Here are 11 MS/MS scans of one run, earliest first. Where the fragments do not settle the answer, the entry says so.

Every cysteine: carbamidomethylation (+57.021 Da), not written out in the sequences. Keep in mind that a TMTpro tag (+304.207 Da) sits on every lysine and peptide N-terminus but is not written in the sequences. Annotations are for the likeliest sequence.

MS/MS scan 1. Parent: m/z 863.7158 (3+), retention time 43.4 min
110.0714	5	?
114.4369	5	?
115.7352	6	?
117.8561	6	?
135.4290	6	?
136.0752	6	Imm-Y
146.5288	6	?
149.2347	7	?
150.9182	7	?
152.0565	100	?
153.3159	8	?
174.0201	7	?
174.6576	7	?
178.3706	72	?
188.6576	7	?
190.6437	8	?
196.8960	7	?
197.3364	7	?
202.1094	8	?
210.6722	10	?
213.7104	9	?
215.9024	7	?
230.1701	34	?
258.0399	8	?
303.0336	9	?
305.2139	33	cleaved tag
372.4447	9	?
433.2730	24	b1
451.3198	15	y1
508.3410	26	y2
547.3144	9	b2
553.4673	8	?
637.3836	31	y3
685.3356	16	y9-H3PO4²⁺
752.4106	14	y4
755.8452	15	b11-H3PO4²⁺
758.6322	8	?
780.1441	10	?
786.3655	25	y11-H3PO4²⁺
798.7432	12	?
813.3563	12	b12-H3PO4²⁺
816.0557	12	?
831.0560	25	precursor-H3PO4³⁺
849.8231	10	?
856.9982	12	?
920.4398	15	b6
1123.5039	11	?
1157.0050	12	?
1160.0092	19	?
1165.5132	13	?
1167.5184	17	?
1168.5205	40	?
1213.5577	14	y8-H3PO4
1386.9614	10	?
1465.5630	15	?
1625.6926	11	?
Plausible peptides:
1) QNGSNDSDRYS(ph)DNDEGK: strong
2) QNGSNDS(ph)DRYSDNDEGK: very weak
The site of the modification is ambiguous.
Mods: phosphorylation on S11; Share of listed intensity explained: 32%; Bond coverage: 7 of 16; Species: Mus musculus

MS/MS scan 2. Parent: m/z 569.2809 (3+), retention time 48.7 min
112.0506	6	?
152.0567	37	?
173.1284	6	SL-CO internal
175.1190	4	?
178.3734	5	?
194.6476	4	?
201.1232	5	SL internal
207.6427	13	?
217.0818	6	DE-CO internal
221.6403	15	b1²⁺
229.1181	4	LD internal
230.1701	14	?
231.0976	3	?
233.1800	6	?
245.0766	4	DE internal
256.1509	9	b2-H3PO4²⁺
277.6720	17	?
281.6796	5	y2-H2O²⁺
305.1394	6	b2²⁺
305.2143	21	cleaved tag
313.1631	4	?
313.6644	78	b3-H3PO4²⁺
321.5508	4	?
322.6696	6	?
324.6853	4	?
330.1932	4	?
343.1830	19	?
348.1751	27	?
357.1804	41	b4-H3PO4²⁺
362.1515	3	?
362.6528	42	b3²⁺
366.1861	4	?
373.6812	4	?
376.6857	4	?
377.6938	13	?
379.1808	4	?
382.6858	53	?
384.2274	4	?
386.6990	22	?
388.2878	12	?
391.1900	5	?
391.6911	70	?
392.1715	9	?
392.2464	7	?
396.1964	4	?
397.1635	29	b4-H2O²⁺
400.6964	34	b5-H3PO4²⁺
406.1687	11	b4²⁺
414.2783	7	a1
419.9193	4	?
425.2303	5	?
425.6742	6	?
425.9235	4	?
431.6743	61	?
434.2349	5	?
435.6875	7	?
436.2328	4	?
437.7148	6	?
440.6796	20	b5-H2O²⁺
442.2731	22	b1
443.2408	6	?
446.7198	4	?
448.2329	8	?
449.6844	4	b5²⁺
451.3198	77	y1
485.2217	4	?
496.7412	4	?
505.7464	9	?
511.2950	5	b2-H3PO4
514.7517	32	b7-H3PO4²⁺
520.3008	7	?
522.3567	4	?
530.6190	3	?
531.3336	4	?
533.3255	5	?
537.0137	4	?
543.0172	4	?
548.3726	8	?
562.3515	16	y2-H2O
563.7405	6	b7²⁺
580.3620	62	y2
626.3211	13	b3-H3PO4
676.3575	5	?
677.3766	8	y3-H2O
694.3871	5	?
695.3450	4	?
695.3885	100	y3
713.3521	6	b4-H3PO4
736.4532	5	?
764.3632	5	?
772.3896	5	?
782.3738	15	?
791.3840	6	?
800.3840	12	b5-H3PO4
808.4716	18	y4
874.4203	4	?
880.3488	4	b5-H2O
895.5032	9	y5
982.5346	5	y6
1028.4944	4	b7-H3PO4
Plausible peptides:
1) HS(ph)DSSLDEK: very strong
Mods: phosphorylation on S2; Share of listed intensity explained: 54%; Bond coverage: 8 of 8; Species: Mus musculus

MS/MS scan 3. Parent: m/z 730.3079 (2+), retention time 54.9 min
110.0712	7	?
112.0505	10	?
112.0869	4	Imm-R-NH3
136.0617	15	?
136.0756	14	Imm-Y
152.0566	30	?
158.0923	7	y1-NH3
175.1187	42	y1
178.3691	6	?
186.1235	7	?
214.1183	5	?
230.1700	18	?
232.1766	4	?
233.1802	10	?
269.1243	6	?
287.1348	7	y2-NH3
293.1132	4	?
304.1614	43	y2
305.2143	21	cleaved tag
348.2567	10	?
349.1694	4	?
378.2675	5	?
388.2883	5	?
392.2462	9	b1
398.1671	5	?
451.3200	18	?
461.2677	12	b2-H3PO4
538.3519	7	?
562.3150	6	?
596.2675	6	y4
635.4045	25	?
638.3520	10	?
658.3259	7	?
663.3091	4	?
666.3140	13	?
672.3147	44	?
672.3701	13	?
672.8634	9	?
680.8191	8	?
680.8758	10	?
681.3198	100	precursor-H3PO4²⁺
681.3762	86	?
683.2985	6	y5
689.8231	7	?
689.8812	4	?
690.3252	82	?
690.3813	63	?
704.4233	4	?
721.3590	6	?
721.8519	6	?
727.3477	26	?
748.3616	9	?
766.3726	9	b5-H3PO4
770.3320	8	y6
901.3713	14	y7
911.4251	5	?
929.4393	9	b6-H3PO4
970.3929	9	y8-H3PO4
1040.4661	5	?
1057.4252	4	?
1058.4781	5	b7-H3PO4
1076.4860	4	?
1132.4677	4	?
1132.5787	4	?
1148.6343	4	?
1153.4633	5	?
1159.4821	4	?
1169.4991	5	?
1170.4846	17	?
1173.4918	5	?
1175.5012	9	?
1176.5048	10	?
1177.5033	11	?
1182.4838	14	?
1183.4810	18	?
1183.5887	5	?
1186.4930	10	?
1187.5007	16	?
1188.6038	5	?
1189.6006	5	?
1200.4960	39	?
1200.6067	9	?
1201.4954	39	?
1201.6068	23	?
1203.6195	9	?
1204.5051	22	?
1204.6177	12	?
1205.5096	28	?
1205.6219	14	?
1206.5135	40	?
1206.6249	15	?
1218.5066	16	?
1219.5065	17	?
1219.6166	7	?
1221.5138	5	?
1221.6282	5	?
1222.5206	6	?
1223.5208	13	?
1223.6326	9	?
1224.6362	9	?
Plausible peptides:
1) SS(ph)MSSYEER: very strong
Mods: phosphorylation on S2; Share of listed intensity explained: 22%; Bond coverage: 7 of 8; Species: Mus musculus

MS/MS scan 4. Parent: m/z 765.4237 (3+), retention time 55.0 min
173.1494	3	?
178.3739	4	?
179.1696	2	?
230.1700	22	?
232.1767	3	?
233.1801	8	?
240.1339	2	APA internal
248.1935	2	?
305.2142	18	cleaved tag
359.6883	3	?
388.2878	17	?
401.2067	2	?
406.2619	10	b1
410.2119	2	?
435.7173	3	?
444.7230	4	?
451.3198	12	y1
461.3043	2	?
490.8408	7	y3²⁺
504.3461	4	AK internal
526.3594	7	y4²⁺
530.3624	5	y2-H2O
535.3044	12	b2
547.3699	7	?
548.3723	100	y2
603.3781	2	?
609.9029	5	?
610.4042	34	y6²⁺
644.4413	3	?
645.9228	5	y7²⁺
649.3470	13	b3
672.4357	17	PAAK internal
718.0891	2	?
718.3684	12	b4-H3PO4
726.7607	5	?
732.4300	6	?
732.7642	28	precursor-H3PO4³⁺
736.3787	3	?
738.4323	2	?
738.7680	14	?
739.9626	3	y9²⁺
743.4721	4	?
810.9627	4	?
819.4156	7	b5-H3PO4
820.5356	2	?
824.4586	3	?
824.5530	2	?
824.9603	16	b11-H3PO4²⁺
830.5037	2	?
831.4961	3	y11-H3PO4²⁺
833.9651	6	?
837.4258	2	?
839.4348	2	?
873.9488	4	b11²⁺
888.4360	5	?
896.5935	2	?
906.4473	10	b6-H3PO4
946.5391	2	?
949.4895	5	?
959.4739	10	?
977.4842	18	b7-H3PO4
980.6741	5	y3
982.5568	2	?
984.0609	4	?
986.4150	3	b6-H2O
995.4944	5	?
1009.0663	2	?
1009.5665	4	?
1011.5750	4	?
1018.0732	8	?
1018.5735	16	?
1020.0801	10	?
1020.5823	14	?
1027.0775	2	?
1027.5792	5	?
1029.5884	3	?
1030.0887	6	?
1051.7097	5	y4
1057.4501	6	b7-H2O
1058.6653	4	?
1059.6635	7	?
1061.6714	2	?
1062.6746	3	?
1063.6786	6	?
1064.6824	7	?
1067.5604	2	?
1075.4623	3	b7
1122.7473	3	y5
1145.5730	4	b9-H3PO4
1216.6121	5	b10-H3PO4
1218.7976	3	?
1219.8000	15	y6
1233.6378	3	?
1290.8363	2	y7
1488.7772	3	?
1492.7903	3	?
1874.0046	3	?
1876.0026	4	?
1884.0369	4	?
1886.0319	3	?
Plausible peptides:
1) TENS(ph)TSAPAAKPK: moderate
2) TENSTS(ph)APAAKPK: very weak
The site of the modification is ambiguous.

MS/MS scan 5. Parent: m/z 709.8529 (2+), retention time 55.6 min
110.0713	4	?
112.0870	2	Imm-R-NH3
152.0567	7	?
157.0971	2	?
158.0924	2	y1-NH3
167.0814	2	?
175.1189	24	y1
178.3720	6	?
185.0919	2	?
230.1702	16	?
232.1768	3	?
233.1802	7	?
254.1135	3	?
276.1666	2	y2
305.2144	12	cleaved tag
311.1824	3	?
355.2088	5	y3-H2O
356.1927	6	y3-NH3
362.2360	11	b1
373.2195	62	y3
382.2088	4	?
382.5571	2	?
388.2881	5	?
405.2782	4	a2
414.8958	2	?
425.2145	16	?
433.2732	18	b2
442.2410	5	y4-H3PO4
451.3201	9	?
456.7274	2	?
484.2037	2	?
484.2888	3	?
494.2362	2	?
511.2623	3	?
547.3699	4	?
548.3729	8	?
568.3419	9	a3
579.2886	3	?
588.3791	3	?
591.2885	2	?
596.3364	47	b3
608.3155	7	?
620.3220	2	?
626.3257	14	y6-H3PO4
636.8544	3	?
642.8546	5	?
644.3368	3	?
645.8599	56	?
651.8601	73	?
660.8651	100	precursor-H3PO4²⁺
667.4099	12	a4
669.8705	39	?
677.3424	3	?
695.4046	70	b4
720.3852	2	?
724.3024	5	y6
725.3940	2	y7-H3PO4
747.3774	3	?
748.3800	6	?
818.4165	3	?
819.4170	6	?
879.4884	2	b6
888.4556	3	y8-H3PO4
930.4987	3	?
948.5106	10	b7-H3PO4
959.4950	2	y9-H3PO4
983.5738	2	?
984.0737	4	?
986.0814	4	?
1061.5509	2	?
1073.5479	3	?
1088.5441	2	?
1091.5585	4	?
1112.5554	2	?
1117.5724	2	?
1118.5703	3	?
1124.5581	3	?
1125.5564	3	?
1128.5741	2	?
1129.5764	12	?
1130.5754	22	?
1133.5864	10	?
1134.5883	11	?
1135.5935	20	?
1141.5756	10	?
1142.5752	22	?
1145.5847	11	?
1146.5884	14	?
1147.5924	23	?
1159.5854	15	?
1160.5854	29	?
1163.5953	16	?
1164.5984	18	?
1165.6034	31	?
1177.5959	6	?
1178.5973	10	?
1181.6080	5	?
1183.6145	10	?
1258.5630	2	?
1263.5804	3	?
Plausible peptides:
1) GAYVPSS(ph)PTR: very strong
Mods: phosphorylation on S7; Share of listed intensity explained: 39%; Bond coverage: 8 of 9; Species: Mus musculus

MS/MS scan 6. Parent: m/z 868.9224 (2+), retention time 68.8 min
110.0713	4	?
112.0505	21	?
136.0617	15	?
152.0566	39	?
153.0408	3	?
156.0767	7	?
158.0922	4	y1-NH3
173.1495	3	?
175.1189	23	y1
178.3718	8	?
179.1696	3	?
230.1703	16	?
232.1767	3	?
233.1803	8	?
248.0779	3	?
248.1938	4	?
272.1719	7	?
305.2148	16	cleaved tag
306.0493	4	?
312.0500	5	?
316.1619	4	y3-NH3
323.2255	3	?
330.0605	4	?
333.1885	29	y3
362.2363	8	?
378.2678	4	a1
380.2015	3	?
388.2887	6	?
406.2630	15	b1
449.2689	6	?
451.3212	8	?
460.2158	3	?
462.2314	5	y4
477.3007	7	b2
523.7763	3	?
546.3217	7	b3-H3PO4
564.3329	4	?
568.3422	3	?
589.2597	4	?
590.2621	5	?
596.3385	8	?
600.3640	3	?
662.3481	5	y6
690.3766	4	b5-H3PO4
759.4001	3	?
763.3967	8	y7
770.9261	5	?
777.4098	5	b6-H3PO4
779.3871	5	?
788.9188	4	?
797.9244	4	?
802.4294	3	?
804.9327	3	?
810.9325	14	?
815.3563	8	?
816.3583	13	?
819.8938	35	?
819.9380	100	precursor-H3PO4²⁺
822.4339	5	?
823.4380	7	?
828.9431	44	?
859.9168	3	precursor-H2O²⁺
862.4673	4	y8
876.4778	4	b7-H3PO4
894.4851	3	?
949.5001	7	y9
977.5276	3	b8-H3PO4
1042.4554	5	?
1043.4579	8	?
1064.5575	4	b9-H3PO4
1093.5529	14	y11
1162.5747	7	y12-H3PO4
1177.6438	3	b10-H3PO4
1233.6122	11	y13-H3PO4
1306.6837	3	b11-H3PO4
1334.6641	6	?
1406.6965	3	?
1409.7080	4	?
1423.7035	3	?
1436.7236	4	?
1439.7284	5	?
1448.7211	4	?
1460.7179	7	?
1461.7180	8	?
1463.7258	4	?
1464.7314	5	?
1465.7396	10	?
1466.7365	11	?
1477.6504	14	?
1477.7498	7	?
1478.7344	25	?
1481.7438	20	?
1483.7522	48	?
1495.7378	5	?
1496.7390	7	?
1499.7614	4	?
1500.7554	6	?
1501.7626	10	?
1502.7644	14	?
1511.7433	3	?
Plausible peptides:
1) TAS(ph)GSSVTSLEGTR: strong
2) TASGS(ph)SVTSLEGTR: very weak
The site of the modification is ambiguous.
Mods: phosphorylation on S3; Share of listed intensity explained: 32%; Bond coverage: 10 of 13; Species: Mus musculus

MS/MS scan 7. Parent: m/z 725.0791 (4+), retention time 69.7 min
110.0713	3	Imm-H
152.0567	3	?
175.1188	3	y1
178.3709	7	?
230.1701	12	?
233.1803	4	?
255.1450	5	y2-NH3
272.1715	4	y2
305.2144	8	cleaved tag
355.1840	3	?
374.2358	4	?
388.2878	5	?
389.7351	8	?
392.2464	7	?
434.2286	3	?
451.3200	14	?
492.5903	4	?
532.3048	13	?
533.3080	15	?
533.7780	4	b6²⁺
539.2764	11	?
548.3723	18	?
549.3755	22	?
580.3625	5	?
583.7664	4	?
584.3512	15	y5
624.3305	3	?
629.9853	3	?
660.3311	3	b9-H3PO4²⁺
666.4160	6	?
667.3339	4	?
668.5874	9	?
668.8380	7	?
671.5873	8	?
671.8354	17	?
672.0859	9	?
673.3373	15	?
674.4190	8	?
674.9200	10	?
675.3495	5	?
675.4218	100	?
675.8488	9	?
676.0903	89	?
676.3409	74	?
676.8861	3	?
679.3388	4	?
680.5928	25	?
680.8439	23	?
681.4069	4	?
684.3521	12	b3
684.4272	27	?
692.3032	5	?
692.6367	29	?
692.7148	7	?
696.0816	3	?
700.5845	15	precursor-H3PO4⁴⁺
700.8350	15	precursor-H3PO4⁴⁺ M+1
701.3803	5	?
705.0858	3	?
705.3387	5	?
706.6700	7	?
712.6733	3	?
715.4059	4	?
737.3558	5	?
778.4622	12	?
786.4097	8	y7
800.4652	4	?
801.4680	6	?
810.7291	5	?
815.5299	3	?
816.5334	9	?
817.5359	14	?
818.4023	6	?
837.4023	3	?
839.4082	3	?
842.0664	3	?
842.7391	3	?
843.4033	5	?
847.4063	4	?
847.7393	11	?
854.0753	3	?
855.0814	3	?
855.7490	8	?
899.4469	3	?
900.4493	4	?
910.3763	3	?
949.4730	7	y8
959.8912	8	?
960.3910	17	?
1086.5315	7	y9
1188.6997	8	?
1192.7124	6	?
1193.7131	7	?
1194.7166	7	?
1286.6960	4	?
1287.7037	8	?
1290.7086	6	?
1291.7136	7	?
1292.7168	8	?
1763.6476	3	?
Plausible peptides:
1) YSEPERPSS(ph)RAS(ph)HYSDQLAPR: weak
2) YSEPERPS(ph)SRAS(ph)HYSDQLAPR: very weak
3) YSEPERPS(ph)S(ph)RASHYSDQLAPR: very weak
The site of the modification is ambiguous.
Species: Mus musculus

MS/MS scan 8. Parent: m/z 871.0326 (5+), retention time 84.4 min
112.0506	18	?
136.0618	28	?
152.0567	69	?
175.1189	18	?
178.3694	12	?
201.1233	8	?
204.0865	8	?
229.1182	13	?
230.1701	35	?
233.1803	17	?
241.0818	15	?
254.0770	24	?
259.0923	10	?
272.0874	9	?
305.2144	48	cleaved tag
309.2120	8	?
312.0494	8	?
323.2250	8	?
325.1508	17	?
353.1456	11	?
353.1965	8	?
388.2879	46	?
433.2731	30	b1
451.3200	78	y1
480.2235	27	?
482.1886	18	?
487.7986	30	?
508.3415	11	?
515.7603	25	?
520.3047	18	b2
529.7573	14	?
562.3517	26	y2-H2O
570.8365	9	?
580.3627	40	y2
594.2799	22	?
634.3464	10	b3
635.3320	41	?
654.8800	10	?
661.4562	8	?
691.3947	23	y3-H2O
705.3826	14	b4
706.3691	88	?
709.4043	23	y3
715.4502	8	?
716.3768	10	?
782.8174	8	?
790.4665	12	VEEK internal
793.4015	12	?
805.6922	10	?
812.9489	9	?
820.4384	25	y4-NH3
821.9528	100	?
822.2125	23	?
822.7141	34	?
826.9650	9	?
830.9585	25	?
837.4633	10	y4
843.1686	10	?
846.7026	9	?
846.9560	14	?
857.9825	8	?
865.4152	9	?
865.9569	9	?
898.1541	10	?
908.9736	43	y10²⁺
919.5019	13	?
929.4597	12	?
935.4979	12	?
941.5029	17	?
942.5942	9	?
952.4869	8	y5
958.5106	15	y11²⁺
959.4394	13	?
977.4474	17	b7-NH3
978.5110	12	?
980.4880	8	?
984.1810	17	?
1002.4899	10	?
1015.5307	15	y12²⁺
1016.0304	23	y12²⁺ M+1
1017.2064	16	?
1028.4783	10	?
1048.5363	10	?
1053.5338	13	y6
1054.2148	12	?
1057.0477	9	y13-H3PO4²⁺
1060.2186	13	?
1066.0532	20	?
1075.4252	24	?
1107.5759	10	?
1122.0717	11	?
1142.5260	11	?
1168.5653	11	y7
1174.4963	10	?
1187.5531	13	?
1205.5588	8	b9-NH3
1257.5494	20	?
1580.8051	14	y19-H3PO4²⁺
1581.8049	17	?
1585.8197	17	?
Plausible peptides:
1) QSNASSDVEVEEKET(ph)NVSKEDTDQEEK: weak
2) QSNASS(ph)DVEVEEKETNVSKEDTDQEEK: very weak
3) QSNAS(ph)SDVEVEEKETNVSKEDTDQEEK: very weak
The site of the modification is ambiguous.
Species: Mus musculus

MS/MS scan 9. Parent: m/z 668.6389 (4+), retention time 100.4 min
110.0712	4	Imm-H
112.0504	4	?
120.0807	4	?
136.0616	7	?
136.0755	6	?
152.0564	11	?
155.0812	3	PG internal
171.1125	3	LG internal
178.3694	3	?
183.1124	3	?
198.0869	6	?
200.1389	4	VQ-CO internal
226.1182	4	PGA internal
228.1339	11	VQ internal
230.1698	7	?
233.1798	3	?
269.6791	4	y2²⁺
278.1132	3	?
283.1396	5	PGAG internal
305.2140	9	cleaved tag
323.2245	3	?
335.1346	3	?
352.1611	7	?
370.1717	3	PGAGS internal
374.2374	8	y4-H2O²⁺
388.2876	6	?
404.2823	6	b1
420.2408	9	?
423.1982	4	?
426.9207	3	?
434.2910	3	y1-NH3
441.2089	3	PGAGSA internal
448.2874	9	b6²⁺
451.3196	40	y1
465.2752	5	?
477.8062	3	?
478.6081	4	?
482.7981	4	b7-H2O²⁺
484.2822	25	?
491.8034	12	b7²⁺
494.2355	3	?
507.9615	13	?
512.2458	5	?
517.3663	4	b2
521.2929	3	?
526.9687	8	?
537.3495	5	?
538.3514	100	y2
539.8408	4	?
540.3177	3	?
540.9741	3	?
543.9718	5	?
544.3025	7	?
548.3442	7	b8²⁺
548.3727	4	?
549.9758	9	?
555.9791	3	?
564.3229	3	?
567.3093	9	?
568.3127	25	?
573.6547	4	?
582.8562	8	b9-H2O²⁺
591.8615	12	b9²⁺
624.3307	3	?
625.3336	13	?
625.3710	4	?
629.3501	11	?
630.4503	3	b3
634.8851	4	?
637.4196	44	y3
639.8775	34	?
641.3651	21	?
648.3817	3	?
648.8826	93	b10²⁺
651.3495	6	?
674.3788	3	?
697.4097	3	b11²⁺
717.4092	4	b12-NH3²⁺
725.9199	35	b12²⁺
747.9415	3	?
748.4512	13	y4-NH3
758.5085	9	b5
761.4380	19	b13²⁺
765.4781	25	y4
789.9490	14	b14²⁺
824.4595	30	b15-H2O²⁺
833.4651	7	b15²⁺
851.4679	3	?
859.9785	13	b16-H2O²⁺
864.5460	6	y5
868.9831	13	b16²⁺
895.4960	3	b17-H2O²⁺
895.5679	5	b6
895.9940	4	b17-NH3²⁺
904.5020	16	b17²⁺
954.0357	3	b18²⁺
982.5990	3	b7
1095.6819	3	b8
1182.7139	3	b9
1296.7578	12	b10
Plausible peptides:
1) VLLGAHSLSNPGAGSAAVQVSK: very strong
Mods: only the fixed ones; Share of listed intensity explained: 65%; Bond coverage: 20 of 21; Species: Mus musculus

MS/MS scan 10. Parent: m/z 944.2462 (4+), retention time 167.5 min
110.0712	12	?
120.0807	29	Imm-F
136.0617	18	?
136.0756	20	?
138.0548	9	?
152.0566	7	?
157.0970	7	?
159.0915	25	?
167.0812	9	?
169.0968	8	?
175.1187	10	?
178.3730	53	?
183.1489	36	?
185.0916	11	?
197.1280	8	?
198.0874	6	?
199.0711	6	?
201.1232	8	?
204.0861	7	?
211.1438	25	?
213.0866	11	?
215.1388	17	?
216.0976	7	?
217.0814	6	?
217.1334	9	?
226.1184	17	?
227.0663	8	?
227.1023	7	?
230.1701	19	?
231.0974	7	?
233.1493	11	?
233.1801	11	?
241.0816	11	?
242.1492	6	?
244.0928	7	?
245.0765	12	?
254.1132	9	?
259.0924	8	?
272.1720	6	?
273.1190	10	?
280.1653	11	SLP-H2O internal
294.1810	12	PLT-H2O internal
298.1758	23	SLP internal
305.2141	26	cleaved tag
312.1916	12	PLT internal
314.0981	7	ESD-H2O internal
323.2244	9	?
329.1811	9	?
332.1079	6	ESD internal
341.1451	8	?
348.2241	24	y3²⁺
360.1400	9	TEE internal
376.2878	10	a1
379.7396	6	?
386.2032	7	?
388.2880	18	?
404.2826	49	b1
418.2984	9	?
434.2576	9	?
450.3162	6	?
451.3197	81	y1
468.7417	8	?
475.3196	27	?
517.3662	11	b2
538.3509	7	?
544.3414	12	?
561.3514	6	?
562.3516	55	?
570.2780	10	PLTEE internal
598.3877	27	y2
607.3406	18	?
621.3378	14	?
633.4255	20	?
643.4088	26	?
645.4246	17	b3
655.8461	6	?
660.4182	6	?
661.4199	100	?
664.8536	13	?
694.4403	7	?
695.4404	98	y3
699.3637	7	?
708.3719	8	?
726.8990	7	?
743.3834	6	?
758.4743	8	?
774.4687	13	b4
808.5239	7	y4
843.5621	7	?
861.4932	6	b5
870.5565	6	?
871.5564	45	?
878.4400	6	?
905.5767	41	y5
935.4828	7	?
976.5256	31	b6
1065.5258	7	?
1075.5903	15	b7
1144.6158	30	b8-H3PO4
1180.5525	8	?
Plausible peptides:
1) VLQESDVS(ph)PSSSTTSLPISPLTEEPLPFK: strong
Mods: phosphorylation on S8; Share of listed intensity explained: 37%; Bond coverage: 12 of 28; Species: Mus musculus

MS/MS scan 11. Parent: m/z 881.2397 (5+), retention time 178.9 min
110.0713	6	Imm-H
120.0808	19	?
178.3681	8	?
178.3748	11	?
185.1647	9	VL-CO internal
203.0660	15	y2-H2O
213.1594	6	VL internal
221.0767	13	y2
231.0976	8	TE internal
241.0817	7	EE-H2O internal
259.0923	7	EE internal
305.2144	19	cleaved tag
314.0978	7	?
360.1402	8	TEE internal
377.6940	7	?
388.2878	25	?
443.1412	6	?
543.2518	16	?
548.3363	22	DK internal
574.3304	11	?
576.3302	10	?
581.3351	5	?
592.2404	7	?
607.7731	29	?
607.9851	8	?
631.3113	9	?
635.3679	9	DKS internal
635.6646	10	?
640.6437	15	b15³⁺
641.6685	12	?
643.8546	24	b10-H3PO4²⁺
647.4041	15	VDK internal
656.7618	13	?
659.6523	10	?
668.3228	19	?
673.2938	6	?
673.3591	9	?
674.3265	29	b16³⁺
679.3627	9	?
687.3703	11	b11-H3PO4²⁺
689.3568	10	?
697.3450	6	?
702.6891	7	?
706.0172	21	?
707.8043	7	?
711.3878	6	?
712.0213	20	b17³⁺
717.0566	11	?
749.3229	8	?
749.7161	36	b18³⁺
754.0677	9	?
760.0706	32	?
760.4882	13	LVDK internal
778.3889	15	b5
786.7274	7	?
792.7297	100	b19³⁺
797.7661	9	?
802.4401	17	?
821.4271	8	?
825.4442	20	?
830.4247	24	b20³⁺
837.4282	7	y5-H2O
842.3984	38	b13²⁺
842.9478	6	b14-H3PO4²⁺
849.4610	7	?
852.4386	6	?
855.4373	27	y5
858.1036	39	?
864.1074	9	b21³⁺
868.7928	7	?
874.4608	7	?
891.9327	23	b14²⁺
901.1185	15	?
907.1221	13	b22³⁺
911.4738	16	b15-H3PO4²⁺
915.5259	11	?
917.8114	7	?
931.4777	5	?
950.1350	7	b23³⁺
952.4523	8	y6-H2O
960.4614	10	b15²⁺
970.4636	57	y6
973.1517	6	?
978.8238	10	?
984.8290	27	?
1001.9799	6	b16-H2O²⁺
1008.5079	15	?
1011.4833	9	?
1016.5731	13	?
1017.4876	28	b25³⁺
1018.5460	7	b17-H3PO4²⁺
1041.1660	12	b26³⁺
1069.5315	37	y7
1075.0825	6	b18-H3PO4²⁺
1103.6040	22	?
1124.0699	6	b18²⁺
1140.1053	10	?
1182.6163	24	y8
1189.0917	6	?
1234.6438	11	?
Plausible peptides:
1) GEATDLLRGS(ph)SPDVHTLLEITEESDAVLVDKSDSD: moderate
2) GEATDLLRGSS(ph)PDVHTLLEITEESDAVLVDKSDSD: very weak
3) GEAT(ph)DLLRGSSPDVHTLLEITEESDAVLVDKSDSD: very weak
The site of the modification is ambiguous.
Species: Mus musculus

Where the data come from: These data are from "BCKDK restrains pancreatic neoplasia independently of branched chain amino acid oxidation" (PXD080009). Organism of origin: Mus musculus. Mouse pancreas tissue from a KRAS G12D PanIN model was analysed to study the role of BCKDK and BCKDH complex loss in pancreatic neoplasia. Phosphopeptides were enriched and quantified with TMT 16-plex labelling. Experimental condition: material: pancreas tissue; extract: phosphopeptide enrichment (Fe-NTA). Proteolytic enzyme: trypsin. Recorded with HCD fragmentation (instrument: Orbitrap Fusion Lumos).